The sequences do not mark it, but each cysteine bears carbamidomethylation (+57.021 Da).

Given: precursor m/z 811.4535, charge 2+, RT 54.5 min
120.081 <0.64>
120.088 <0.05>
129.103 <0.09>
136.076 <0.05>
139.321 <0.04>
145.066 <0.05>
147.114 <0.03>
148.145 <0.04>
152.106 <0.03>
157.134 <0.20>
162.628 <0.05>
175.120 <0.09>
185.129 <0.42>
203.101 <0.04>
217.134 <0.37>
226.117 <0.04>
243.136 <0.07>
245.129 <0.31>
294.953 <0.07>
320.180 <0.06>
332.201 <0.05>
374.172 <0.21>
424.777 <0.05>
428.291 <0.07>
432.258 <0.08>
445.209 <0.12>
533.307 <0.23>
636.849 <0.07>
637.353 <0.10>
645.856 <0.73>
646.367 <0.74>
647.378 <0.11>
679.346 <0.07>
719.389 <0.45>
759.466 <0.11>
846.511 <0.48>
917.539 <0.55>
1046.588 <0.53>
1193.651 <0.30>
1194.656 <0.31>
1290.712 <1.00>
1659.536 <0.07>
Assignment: ALFPFEASLLTSVAR
Match confidence: 99%
Mods: none
Chemical formula: C76H120N18O21
Theoretical neutral mass: 1620.8875 Da
Intensity explained: 80%
From protein: Dapper homolog 2 (DACT2, Q5SW24)
Protein positions: 589-603
Organism: Homo sapiens
Measured neutral mass: 1620.892 Da
Residues the ladder does not order: A1-L2, S12-A14
Interpreted peaks:
F immonium 120.081
a2 157.134
y1 175.120
b2 185.129
int FP-CO 217.134
int FP 245.129
b3 332.201
int PFE 374.172
y4 432.258
int PFEA 445.209
y5 533.307
y12-H2O++ 636.849
y12-NH3++ 637.353
y12++ 645.856
y13++ 719.389
y7 759.466
y8 846.511
y9 917.539
y10 1046.588
y11 1193.651
y11 isotope 1194.656
y12 1290.712

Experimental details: Sample: Homo sapiens. Fragmentation used: HCD.